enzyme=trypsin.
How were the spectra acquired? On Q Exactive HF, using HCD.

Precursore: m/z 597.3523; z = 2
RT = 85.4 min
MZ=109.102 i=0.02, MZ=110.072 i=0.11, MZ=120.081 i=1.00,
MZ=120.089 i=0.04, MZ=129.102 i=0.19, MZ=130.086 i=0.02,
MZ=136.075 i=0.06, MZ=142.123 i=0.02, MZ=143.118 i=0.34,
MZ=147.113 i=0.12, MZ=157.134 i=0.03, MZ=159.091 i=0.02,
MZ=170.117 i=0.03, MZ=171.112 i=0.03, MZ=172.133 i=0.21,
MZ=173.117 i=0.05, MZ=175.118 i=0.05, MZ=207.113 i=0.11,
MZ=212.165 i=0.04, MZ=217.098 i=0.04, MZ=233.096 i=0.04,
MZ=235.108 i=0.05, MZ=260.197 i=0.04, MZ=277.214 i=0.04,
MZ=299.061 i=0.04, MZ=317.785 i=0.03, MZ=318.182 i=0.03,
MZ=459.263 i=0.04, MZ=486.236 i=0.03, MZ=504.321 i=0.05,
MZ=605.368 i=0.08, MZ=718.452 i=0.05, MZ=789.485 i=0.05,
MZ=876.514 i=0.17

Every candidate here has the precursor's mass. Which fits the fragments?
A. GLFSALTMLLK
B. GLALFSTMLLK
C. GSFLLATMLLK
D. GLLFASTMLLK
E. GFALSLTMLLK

A; GLFSALTMLLK.

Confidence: 0.99
Matched peaks: 120.08 -> immonium F | 129.10 -> y1-H2O | 130.09 -> y1-NH3 | 143.12 -> a2 | 147.11 -> y1 | 171.11 -> b2 | 207.11 -> int. FS-CO | 217.10 -> int. FS-H2O | 233.10 -> int. TM | 235.11 -> int. FS | 260.20 -> y2 | 318.18 -> b3 | 459.26 -> int. LTML | 504.32 -> y4 | 605.37 -> y5 | 718.45 -> y6 | 789.49 -> y7 | 876.51 -> y8